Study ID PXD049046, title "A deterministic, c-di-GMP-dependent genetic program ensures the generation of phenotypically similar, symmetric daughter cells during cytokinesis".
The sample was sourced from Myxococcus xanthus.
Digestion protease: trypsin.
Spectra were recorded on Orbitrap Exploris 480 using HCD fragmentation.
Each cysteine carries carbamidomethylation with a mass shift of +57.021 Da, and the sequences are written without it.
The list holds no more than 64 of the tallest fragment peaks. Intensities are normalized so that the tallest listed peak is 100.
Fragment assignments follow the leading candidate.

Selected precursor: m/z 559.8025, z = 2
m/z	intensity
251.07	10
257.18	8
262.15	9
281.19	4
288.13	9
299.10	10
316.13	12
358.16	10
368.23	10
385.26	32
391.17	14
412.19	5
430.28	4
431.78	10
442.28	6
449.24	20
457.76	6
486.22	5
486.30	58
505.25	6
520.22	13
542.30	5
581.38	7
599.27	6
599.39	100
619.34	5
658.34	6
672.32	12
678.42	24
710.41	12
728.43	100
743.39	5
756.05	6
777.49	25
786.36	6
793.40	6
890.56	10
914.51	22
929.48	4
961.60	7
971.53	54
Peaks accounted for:
mz,ion
599.39,y5
728.43,y6
486.30,y4
971.53,y8
385.26,y3
914.51,y7
449.24,y7-NH3^2
391.17,b3
520.22,b4
316.13,WE internal
710.41,y6-H2O
368.23,y3-NH3
288.13,WE-CO internal
581.38,y5-H2O
457.76,y7^2
Peptide call: FGWELTPLR
Chance of being right: 0.99
Modified residues: none
Elemental formula: C54H79N13O13
Calculated mass: 1117.5920 Da
Explained intensity: 69%
Backbone bonds with an ion: 6 of 8
Observed mass: 1117.590 Da
Order taken from the database: P7-R9